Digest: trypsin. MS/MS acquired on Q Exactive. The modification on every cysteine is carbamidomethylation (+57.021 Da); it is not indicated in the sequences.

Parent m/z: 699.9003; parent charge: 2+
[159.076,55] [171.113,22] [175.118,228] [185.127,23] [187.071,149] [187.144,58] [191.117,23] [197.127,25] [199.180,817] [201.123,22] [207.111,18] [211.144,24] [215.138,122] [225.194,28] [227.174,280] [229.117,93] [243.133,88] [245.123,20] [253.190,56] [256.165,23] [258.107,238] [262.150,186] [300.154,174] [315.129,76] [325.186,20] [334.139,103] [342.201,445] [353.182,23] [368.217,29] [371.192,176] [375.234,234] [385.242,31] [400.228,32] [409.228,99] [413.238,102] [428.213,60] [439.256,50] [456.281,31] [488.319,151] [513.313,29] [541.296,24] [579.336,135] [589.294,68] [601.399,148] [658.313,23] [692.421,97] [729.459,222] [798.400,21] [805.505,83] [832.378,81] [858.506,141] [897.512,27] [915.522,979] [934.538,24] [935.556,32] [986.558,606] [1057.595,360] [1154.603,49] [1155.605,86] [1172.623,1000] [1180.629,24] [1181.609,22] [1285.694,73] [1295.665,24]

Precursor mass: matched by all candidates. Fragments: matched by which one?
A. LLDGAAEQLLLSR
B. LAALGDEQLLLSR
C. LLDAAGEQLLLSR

Best fit: C
b and y ions that find a matching peak: 14 for A, 12 for B and 16 for C.

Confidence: 99%
Matched peaks: y1 at 175.118, y2 at 262.150, y3 at 375.234, y4 at 488.319, y5 at 601.399, y6 at 729.459, y7 at 858.506, y8 at 915.522, y9 at 986.558, y10 at 1057.595, y11 at 1172.623, b2 at 227.174, b3 at 342.201, b4 at 413.238, b6 at 541.296, b8 at 798.400, y2-17 at 245.123, y8-18 at 897.512, y11-18 at 1154.603, y11-17 at 1155.605, a2 at 199.180, a4 at 385.242, int. DA-28 at 159.076, int. DA at 187.071, int. LS at 201.123, int. LD at 229.117, int. EQ at 258.107, int. LDA at 300.154, int. GEQ at 315.129, int. EQL-18 at 353.182, int. EQL at 371.192, int. GEQL at 428.213
Probable co-eluting peptide: FADMELIGIPHR [z=2] - b3 at 334.139, y3 at 409.228, y5 at 579.336, y6 at 692.421, y7 at 805.505, y8 at 934.538